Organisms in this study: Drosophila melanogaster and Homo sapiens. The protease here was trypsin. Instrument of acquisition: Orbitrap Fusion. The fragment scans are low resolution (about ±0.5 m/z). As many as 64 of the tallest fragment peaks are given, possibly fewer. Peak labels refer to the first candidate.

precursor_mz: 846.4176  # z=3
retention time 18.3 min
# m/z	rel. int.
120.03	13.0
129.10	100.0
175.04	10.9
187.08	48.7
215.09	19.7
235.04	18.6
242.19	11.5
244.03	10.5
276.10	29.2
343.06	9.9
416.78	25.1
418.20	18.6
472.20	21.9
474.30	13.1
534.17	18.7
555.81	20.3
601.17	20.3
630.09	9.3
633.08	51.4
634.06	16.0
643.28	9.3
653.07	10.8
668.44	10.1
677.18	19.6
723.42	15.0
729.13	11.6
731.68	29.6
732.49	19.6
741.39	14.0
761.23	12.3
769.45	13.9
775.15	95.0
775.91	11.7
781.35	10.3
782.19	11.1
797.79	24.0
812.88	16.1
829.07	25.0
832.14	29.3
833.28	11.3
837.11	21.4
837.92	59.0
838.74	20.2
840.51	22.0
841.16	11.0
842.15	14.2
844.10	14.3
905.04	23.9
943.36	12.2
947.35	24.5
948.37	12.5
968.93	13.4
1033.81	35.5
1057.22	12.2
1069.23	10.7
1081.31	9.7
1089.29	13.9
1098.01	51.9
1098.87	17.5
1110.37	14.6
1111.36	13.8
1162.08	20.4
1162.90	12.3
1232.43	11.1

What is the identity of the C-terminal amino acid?
Arginine (R)

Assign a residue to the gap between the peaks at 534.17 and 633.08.
The two peaks differ by 98.91; this matches valine (V), residue mass 99.07.

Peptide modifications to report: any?
No modifications to list.

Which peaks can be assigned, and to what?
175.04: y1
187.08: a2
215.09: b2
276.10: y2
343.06: b3
416.78: y7^2
472.20: b4
474.30: y8^2
534.17: y4
555.81: y9^2
601.17: b5
633.08: y5
634.06: y5 iso1
677.18: y11^2
729.13: b6
741.39: y12^2
761.23: y6
775.15: y19^3
797.79: y13^2
812.88: y20^3
840.51: precursor-H2O^3
905.04: y15^2
943.36: b8
947.35: y8
948.37: y8 iso1
968.93: y16^2
1033.81: y17^2
1098.01: y18^2
1110.37: y9
1162.08: y19^2

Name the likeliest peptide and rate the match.
1. TLKEEQDVLQQDYDAKVEETR (prob. 99%)

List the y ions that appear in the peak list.
y1, y2, y4, y5, y6, y7, y8, y9, y11, y12, y13, y15, y16, y17, y18, y19 and y20.

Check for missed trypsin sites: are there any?
n = 2; after K3 and K16.